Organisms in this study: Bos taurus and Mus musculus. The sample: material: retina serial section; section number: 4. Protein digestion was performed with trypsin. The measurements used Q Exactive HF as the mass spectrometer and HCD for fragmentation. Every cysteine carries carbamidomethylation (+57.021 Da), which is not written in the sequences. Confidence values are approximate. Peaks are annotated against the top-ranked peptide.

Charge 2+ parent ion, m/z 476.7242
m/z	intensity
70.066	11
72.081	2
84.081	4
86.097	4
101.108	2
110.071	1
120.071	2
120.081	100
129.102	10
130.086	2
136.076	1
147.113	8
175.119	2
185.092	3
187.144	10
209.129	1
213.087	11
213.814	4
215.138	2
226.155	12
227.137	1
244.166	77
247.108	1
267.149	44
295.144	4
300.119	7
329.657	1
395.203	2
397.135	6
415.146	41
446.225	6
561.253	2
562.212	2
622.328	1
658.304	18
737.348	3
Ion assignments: 147.113 -> y1 +K | 244.166 -> y2 +P | 446.225 -> y4 +SD | 561.253 -> y5 +D | 658.304 -> y6 +P | 329.657 -> y6²⁺ | 295.144 -> b2 +FF | 129.102 -> y1-H2O | 130.086 -> y1-NH3 | 226.155 -> y2-H2O | 227.137 -> y2-NH3 | 267.149 -> a2 | 185.092 -> int. PD-CO | 213.087 -> int. PD | 300.119 -> int. PDS | 415.146 -> int. PDSD | 70.066 -> imm. P | 84.081 -> imm. K-NH3 | 101.108 -> imm. K | 120.081 -> imm. F
Best match: FFPDSDPK
Confidence: confident, 99%
Could also be: none found
Precursor mass error: +0.1 ppm
Matched intensity: 89%
From protein: Recoverin (Rcvrn, P34057)
Location: 56-63